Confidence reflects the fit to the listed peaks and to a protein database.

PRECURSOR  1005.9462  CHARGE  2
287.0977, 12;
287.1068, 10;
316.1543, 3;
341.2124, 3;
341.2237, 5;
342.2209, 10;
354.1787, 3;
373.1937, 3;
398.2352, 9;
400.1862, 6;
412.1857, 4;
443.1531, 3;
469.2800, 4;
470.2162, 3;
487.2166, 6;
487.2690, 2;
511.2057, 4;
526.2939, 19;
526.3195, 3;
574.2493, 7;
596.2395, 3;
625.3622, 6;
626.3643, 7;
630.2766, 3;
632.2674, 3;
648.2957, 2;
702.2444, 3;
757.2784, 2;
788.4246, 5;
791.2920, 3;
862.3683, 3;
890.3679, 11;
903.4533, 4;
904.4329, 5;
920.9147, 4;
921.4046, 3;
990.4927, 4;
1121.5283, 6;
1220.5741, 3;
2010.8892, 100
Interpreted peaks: no assignments
Interpretation: no reliable match
Precursor neutral mass: 2009.878 Da

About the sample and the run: Washes in PBS with protease inhibitors; SDS lysis, TCEP reduction, chloroacetamide alkylation, S-Trap trypsin digestion; nano-LC on Aurora C18 column, 70-min gradient; timsTOF Pro positive-mode DDA-PASEF. Conditions of this sample: extract: PBS wash with protease inhibitors. The digesting enzyme was trypsin. The instrument used was timsTOF Pro.